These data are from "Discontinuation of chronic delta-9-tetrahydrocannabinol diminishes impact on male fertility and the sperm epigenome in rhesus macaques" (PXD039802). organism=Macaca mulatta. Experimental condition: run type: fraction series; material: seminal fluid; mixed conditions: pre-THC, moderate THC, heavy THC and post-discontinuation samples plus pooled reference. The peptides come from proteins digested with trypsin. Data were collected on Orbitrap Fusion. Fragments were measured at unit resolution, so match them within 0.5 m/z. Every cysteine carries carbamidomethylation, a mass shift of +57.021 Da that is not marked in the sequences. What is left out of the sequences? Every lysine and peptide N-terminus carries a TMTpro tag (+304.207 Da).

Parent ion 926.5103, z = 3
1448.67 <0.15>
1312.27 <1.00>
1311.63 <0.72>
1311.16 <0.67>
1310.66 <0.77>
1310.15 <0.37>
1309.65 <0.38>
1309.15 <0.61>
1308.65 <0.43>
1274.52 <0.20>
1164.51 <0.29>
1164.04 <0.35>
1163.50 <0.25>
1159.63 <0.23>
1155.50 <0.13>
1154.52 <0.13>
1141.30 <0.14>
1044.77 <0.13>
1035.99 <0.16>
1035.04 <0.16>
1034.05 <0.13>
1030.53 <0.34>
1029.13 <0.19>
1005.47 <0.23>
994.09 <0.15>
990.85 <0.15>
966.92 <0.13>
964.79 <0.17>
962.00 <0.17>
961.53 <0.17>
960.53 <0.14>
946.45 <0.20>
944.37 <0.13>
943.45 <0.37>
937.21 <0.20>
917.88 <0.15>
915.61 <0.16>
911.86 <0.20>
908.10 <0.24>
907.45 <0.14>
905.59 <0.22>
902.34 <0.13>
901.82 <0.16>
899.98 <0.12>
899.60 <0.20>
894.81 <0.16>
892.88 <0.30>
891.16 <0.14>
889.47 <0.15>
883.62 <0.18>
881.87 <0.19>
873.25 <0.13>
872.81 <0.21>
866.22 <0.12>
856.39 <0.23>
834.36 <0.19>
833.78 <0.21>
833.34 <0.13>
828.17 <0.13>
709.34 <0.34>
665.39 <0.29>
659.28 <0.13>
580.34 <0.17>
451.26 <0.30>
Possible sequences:
1) FQEFSPNYMGLEFKK (prob. 99%)
Mods: only the fixed ones; Formula: C112[13C]21H200N22[15N]6O33S; Calculated monoisotopic mass: 2776.5080 Da; Mass error: +0.4 ppm; Share of listed intensity explained: 26%; From protein: Ephrin-B1 (EFNB1, G7NRT3); Position in protein: 114-128; Residues whose order the peaks leave open: P6-N7, G10-L11
Matched peaks: b5 = 943.45 | y3 = 1030.53 | b3 = 709.34 | y1 = 451.26 | y6^2+ = 665.39 | b14^2+ = 1164.51 | y14^2+ = 1163.50 | y4 = 1159.63 | b4 = 856.39 | y2 = 883.62 | y11^2+ = 962.00 | b2 = 580.34 | y12^2+ = 1035.04 | b9 = 1448.67 | y10^2+ = 917.88 | b7 = 1154.52 | b5 iso1 = 944.37 | b8^2+ = 659.28